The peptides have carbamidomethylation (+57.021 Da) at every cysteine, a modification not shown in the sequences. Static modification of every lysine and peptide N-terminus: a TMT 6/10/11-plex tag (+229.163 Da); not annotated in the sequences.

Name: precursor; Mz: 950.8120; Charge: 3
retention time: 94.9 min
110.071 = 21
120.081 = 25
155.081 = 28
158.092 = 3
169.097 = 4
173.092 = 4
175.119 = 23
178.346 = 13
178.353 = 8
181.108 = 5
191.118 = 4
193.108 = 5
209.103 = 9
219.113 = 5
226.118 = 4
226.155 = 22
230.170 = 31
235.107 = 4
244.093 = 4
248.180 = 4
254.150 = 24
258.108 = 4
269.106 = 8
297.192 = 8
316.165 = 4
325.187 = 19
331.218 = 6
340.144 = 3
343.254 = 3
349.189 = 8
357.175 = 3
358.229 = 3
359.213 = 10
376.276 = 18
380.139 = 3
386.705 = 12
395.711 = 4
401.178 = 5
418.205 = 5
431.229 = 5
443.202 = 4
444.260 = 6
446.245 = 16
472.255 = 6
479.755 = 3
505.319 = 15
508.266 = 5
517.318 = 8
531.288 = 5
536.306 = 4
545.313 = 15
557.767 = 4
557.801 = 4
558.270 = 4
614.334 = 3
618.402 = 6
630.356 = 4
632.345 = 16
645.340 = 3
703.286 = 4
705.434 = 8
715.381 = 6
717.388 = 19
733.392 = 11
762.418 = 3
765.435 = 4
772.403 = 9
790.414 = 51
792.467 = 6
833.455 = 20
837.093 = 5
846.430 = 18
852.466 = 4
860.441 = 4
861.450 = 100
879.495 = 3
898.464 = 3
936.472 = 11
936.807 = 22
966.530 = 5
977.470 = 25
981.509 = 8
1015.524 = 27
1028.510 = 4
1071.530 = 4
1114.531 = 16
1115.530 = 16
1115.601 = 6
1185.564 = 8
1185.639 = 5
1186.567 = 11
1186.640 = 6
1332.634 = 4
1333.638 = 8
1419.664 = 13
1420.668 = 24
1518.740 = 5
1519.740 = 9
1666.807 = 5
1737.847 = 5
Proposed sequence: ESVSTGAPGVAFVSFAHMESVLNER
Confidence: 0.99
Formula: C122[13C]4H197N32[15N]O40S; Intensity explained: 68%; Protein: Adhesion G protein-coupled receptor E1 (Adgre1, Q61549); Residues: 519-543; Protein's organism: Mus musculus; Measured neutral mass: 2849.414 Da
Peak labels: 110.07 imm. H; 120.08 imm. F; 155.08 int. PG; 158.09 y1-NH3; 169.10 int. AP; 175.12 y1; 181.11 int. AH-CO; 191.12 int. AF-CO; 209.10 int. AH; 219.11 int. AF; 226.12 int. GAP; 230.17 whole tag; 235.11 int. SF; 244.09 int. NE; 254.15 int. PGV; 269.11 int. HM; 325.19 int. APGV; 331.22 a1; 340.14 int. AHM; 357.18 int. LNE; 359.21 b1; 401.18 y3-NH3; 418.21 y3; 443.20 int. SFAH; 446.25 b2; 472.26 int. PGVAF; 517.32 a3; 531.29 y4; 545.31 b3; 557.77 y9++; 558.27 y9++ isotope; 614.33 b4-H2O; 630.36 y5; 632.35 b4; 715.38 b5-H2O; 717.39 y6; 733.39 b5; 762.42 a6; 772.40 b6-H2O; 790.41 b6; 833.46 a7; 846.43 y7; 861.45 b7; 977.47 y8; 1015.52 b9; 1114.53 y9; 1115.53 y9 isotope; 1185.56 y10; 1185.64 b11; 1186.57 y10 isotope; 1186.64 b11 isotope; 1332.63 y11; 1419.66 y12; 1518.74 y13

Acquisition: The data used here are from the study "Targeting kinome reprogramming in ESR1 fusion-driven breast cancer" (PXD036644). Species in the dataset: Homo sapiens and Mus musculus. Experimental condition: material: patient-derived xenograft tumor; clinical group: ER-positive breast cancer; fraction: 05. Peptides were generated by digestion with trypsin. Data were collected with HCD fragmentation on LTQ Orbitrap.